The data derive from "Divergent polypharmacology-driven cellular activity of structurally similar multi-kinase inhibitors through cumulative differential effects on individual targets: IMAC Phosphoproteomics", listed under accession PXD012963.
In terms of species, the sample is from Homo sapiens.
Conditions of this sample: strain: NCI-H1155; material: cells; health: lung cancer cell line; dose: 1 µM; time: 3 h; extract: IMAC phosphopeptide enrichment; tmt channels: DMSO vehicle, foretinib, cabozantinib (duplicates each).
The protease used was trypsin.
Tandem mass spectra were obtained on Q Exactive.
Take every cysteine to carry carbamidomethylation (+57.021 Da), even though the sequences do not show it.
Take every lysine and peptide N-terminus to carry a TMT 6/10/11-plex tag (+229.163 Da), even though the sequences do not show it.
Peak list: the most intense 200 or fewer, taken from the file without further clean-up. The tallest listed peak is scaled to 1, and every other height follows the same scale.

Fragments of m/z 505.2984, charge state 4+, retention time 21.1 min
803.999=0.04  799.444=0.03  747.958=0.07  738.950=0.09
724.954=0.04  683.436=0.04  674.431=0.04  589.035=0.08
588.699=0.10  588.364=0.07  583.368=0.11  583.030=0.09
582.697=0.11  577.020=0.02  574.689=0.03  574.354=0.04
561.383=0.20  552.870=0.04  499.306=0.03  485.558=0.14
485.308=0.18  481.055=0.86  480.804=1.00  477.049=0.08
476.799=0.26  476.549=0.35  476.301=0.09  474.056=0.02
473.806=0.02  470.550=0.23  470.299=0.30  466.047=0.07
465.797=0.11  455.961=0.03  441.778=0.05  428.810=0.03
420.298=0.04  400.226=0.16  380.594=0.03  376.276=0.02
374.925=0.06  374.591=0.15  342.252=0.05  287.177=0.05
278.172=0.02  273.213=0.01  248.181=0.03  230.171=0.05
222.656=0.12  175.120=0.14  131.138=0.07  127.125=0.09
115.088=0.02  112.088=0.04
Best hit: KLRPVS[Phospho]PEEIRR
Match confidence: 90%
Molecular formula: C80[13C]8H155N24[15N]2O25P
Calculated mass: 2017.1603 Da
Precursor mass error: +2.1 ppm
Share of listed intensity explained: 48%
Bond coverage: 5 of 11
Protein: Protein spire homolog 1 (SPIRE1, Q08AE8)
Location: 382-393
Organism: Homo sapiens
Neutral mass: 2017.164 Da
Labelled peaks:
* 112.09 = imm. R-NH3
* 127.13 = tag reporter
* 131.14 = tag reporter
* 175.12 = y1
* 222.66 = y3²⁺
* 230.17 = tag ion
* 278.17 = y4-H2O²⁺
* 287.18 = y4²⁺
* 400.23 = y6²⁺
* 420.30 = b3-NH3²⁺
* 428.81 = b3²⁺
* 480.80 = precursor-H3PO4⁴⁺
* 481.06 = precursor-H3PO4⁴⁺ isotope
* 561.38 = b6-H3PO4²⁺
* 674.43 = b8-H3PO4²⁺
* 738.95 = b9-H3PO4²⁺
* 799.44 = y6